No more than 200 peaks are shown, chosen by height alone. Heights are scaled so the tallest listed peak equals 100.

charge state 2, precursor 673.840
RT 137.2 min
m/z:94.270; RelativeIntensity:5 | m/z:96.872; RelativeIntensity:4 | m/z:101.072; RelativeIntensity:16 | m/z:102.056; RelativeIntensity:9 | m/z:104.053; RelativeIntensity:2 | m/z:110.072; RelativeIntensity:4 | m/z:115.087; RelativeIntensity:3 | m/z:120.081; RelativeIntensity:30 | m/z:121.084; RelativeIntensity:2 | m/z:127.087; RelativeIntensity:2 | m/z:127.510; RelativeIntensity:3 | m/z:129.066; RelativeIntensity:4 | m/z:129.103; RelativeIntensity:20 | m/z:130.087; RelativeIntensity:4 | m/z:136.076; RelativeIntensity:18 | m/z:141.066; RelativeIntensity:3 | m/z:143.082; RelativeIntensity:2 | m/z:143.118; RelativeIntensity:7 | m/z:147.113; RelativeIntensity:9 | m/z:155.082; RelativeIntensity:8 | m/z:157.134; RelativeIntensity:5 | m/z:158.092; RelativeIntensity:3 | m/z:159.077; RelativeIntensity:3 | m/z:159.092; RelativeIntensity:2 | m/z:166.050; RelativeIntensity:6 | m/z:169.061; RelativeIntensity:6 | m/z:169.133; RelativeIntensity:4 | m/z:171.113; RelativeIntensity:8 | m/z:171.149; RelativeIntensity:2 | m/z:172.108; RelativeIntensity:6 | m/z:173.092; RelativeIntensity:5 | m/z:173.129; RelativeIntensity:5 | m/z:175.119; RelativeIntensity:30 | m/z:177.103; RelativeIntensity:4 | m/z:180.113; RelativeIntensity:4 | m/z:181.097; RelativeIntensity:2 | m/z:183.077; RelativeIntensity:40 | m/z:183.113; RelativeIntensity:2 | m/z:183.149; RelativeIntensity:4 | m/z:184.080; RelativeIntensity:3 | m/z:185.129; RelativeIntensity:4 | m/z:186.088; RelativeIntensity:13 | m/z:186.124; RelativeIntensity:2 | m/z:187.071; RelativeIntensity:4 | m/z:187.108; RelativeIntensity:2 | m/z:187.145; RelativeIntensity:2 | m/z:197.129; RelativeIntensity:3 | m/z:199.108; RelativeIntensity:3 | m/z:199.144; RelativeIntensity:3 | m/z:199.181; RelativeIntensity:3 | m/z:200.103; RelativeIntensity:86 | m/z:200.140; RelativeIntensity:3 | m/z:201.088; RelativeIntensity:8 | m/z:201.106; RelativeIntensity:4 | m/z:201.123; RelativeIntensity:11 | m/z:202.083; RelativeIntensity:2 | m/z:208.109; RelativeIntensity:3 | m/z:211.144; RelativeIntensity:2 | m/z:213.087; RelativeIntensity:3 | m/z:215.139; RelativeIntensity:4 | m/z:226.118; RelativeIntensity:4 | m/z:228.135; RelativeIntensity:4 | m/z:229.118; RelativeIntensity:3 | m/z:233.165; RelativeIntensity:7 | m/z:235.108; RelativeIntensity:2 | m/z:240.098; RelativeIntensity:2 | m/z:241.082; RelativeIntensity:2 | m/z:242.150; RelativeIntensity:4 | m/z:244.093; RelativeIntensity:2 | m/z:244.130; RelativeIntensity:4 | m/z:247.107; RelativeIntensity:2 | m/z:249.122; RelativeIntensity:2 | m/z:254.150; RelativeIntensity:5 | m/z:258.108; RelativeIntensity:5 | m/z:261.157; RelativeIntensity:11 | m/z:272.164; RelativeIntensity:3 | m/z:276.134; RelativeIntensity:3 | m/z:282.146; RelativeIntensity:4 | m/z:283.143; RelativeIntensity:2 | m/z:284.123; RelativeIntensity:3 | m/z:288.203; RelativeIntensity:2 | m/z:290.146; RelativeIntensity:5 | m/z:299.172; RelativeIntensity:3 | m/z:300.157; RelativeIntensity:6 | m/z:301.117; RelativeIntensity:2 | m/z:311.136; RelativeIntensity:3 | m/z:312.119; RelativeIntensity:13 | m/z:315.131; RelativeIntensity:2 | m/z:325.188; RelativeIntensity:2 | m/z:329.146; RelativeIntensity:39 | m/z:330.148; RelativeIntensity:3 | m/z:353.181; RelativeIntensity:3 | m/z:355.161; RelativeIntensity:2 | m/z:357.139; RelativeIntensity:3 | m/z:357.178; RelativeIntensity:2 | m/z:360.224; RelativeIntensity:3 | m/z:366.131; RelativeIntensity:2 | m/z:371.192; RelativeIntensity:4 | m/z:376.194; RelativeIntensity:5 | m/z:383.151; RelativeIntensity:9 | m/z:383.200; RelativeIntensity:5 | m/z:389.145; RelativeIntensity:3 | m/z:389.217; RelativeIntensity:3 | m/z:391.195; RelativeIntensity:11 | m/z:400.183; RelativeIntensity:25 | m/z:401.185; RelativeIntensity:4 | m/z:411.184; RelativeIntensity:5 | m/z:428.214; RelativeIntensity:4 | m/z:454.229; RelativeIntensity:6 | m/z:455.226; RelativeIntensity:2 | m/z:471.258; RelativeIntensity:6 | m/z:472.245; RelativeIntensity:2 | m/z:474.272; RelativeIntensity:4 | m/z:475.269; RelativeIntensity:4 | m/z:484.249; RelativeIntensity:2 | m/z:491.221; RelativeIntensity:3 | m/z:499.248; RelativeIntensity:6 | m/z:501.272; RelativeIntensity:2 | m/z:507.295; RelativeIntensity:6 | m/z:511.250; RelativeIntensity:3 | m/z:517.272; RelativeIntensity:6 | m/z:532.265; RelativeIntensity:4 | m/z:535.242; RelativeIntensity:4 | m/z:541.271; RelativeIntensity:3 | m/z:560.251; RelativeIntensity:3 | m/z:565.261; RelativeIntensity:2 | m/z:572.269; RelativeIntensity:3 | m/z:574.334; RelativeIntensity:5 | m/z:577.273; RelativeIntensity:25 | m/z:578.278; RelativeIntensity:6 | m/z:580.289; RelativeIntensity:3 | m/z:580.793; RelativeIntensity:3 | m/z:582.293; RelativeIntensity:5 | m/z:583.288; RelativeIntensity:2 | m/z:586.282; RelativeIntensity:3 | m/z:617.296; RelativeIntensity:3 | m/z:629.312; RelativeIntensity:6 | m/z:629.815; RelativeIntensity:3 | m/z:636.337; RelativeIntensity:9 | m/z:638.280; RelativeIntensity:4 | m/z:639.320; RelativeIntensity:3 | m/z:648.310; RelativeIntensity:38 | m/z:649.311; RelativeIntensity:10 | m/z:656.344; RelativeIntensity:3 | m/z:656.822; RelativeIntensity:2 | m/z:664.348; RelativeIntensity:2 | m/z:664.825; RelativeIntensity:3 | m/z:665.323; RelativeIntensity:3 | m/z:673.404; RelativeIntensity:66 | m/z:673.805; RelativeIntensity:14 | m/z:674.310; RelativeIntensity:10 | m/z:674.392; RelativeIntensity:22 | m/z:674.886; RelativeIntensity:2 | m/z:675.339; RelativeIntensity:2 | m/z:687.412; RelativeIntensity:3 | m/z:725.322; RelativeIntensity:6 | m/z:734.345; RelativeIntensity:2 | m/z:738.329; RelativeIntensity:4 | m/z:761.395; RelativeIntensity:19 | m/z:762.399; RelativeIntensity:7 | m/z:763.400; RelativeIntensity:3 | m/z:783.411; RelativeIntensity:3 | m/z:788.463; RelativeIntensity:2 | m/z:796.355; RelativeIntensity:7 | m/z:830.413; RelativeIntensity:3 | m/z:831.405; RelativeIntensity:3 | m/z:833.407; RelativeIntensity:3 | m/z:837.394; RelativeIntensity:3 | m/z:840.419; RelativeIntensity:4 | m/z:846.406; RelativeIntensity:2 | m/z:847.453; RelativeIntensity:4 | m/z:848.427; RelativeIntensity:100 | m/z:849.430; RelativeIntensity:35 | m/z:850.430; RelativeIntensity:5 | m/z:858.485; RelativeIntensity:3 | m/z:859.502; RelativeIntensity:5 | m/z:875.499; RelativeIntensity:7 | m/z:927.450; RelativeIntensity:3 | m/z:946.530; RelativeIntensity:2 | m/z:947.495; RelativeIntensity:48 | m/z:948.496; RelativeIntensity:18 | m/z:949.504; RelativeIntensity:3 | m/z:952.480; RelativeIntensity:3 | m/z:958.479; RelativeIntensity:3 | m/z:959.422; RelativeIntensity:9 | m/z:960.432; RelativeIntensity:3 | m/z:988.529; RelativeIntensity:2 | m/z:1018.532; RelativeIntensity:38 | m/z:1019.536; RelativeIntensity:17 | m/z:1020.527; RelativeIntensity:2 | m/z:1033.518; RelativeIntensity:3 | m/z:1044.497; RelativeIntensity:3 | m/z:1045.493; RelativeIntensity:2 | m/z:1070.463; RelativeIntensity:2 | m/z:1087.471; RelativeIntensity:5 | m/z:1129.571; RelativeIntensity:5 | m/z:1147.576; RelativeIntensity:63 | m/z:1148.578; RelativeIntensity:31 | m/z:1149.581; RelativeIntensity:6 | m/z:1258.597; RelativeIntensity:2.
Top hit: AQEAVSLAWTDR
Confidence: 0.99
Theoretical neutral mass: 1345.6626 Da
Share of listed intensity explained: 58%
Precursor neutral mass: 1345.665 Da
Fragment matches: immonium Q = 101.072, immonium E = 102.056, internal AV-CO = 143.118, internal LA-CO = 157.134, y1-NH3 = 158.092, immonium W = 159.092, internal AV = 171.113, a2 = 172.108, internal EA-CO = 173.092, internal SL-CO = 173.129, y1 = 175.119, b2-NH3 = 183.077, internal SL-H2O = 183.113, b2-NH3 isotope = 184.080, internal LA = 185.129, internal VS = 187.108, b2 = 200.103, internal EA = 201.088, b2 isotope = 201.106, internal SL = 201.123, internal QE-H2O = 240.098, internal QE = 258.108, internal EAV-H2O = 282.146, y2 = 290.146, internal EAV = 300.157, b3-H2O = 311.136, b3-NH3 = 312.119, b3 = 329.146, b3 isotope = 330.148, y3 = 391.195, b4 = 400.183, b4 isotope = 401.185, internal QEAV = 428.214, a5 = 471.258, b5 = 499.248, y4-NH3 = 560.251, y4 = 577.273, y4 isotope = 578.278, b6 = 586.282, y11-H2O++ = 629.312, y11-H2O++ isotope = 629.815, y5 = 648.310, y5 isotope = 649.311, p-NH3++ = 665.323, y6 = 761.395, y6 isotope = 762.399, y6 2nd isotope = 763.400, y7-H2O = 830.413, y7-NH3 = 831.405, y7 = 848.427, y7 isotope = 849.430, y7 2nd isotope = 850.430, y8 = 947.495, y8 isotope = 948.496, y8 2nd isotope = 949.504, y9 = 1018.532, y9 isotope = 1019.536, y10-H2O = 1129.571, y10 = 1147.576, y10 isotope = 1148.578, y10 2nd isotope = 1149.581, y11-NH3 = 1258.597

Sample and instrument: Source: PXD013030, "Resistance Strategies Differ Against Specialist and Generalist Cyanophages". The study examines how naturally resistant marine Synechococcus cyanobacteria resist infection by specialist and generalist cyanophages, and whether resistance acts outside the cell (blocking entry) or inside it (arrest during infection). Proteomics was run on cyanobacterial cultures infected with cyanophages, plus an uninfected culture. Sample conditions: organism: Synechococcus; treatment: cyanophage infection. Peptides were generated by digestion with trypsin. Instrument: Q Exactive (fragmentation by HCD).